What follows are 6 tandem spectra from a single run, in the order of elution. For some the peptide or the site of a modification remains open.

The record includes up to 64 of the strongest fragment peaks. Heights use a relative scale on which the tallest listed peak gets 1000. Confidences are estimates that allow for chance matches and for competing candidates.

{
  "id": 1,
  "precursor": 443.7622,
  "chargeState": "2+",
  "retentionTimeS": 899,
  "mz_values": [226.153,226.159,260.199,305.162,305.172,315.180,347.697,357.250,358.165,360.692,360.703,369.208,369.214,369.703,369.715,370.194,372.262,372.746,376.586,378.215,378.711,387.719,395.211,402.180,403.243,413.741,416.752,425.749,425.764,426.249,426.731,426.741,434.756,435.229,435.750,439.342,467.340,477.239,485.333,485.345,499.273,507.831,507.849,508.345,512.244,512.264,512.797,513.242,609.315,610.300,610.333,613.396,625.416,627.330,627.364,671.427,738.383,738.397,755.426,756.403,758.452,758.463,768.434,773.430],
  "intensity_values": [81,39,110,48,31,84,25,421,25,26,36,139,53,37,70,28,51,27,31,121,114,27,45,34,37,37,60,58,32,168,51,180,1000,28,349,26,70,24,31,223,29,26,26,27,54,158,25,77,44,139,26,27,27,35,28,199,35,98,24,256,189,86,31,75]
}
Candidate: QSWKPKL (good)
Fragment annotation: 260.199 is y2, 305.162 is b5-H2O²⁺, 315.180 is internal WK, 357.250 is y3, 369.208 is b6-H2O²⁺, 369.703 is b6-NH3²⁺, 378.215 is b6²⁺, 402.180 is b3, 434.756 is p-H2O²⁺, 485.345 is y4, 512.264 is b4-H2O, 513.242 is b4-NH3, 609.315 is b5-H2O, 610.300 is b5-NH3, 627.330 is b5, 671.427 is y5, 738.397 is b6-NH3, 755.426 is b6, 758.452 is y6

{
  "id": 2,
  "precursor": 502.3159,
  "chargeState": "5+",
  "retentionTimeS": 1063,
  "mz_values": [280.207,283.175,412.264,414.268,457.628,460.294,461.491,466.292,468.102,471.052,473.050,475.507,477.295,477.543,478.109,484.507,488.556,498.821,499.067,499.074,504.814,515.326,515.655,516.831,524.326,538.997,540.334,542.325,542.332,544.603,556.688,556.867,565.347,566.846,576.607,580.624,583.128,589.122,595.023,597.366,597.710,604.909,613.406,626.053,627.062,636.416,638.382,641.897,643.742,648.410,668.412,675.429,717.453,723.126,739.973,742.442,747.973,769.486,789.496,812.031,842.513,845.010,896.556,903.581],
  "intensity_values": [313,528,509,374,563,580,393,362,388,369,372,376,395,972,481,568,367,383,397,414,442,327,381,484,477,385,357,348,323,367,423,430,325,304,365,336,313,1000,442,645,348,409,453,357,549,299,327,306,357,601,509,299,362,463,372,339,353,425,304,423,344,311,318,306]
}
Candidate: none found

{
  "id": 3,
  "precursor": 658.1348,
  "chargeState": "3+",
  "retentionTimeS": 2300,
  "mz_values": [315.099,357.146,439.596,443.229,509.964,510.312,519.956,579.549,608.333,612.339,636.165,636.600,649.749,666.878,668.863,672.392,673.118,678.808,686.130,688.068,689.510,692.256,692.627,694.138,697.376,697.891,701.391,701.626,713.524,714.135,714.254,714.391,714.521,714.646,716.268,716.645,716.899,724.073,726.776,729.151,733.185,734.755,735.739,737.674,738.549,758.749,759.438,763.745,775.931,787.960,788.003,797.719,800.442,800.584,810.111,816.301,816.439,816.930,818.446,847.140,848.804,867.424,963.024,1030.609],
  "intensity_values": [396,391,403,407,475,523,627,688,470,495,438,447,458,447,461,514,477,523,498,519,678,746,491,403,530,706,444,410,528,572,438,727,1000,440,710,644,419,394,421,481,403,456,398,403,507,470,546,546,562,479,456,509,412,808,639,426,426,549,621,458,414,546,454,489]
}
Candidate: HVRLRVIKKKKIVVKK (tentative)
Fragment annotation: 714.521 is y6

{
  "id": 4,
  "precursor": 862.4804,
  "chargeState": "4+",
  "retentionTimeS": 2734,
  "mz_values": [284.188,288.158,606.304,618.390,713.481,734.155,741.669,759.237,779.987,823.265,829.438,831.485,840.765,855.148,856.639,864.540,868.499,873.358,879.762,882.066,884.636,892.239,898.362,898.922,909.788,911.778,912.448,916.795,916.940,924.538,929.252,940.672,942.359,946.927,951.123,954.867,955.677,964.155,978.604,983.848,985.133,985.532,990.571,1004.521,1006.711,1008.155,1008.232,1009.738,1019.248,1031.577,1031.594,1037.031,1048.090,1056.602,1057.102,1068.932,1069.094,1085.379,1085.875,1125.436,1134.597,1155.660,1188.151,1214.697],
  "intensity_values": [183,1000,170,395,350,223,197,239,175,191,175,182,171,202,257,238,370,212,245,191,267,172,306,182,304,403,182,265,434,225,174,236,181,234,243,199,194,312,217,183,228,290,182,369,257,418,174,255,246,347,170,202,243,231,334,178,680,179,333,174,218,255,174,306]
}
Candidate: no reliable match

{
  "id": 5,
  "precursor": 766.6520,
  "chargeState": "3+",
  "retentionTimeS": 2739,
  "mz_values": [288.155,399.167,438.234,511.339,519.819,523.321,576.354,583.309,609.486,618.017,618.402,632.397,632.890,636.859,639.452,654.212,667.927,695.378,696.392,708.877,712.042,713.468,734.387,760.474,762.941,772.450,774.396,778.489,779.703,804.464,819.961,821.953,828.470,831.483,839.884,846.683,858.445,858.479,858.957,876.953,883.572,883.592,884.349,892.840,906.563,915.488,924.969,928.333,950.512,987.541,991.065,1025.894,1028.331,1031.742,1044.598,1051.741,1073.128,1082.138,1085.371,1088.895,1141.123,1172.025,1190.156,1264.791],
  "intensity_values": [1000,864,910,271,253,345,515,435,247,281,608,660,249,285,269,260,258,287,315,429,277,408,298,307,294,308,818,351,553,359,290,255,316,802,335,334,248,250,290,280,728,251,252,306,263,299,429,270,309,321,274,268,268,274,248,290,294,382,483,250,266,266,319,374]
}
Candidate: not identified

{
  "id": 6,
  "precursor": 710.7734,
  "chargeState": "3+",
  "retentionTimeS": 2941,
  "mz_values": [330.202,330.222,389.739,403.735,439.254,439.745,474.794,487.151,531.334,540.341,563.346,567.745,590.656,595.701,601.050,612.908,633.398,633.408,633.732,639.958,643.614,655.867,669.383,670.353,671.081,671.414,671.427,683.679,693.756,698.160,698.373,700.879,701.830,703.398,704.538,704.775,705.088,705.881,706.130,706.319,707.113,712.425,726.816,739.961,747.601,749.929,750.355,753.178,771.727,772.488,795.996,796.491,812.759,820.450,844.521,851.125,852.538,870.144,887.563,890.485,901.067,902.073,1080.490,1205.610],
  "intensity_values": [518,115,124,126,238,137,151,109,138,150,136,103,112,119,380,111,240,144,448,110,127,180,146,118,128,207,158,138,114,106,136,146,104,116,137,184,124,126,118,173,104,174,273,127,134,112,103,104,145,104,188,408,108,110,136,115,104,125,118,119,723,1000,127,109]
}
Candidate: VVARGVSHAVLLKFLPLPLT (fair)
Fragment annotation: 330.202 is y3, 403.735 is b8²⁺, 439.254 is b9²⁺, 540.341 is y5, 704.775 is p-H2O³⁺, 795.996 is b15²⁺, 844.521 is b16²⁺, 901.067 is b17²⁺

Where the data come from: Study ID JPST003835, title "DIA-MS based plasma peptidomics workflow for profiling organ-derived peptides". organism=Mus musculus. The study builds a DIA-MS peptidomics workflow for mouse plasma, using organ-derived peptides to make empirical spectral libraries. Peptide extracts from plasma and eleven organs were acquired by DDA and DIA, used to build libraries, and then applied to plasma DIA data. Recorded for this sample: material: liver; extract: endogenous peptide extract. There was no protease digestion in this experiment. The measurements were made on timsTOF HT.